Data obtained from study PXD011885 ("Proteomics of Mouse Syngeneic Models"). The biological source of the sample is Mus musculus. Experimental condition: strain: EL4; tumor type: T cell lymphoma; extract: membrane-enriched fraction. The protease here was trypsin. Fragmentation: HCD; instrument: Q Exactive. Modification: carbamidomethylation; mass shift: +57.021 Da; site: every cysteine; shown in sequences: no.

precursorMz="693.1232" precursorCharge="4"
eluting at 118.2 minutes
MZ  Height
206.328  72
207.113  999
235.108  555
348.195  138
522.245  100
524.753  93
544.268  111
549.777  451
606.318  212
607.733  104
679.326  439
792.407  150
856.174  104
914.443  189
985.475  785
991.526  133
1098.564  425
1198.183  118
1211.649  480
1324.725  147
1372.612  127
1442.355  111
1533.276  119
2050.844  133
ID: SFLANQKPTSEEILLIAEQLHMEK
Confidence in the match: fairly high
Chemical formula: C123H201N31O39S | Matched intensity: 70% | Protein match: POU domain, class 2, transcription factor 2 (Pou2f2, Q00196) | Protein positions: 299-322 | Protein's organism: Mus musculus
Identified fragments:
  207.113 a2
  235.108 b2
  348.195 b3
  549.777 y9²⁺
  606.318 y10²⁺
  914.443 y7
  985.475 y8
  1098.564 y9
  1211.649 y10
  1324.725 y11